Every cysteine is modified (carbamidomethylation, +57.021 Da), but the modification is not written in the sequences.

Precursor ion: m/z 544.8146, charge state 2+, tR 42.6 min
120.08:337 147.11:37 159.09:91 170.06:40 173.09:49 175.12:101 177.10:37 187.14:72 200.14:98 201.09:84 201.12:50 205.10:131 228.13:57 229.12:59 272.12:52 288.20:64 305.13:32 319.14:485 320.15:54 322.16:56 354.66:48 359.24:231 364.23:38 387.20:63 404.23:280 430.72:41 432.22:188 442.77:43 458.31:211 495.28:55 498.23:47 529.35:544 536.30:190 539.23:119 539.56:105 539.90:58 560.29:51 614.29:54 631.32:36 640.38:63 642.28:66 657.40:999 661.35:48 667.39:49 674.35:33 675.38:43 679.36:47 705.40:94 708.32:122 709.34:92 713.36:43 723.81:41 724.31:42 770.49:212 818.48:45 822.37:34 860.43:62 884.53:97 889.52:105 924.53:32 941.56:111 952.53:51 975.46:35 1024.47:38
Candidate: FGNIQAVALR
Confidence: 0.99
Close rivals: none in contention
Mods: none | Calculated mass: 1087.6138 Da | Matched intensity: 67% | Bond coverage: 9 of 9 | Protein match: Protein FAM234B (FAM234B, A2RU67) | Position in protein: 333-342 | Residues the ladder does not order: none
Fragment ions: y1 at 175.12, y2 at 288.20, y3 at 359.24, y4 at 458.31, y5 at 529.35, y6 at 657.40, y7 at 770.49, y8 at 884.53, y8^2+ at 442.77, y9 at 941.56, b2 at 205.10, b3 at 319.14, b4 at 432.22, b5 at 560.29, b6 at 631.32, y6-17 at 640.38, y9-17 at 924.53, b6-17 at 614.29, b7-17 at 713.36, a2 at 177.10, a4 at 404.23, parent-17^2+ at 536.30, int. NI-28 at 200.14, int. NI at 228.13, imm(F) at 120.08

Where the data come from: Material from Homo sapiens was analysed. Precursor fragmentation: HCD.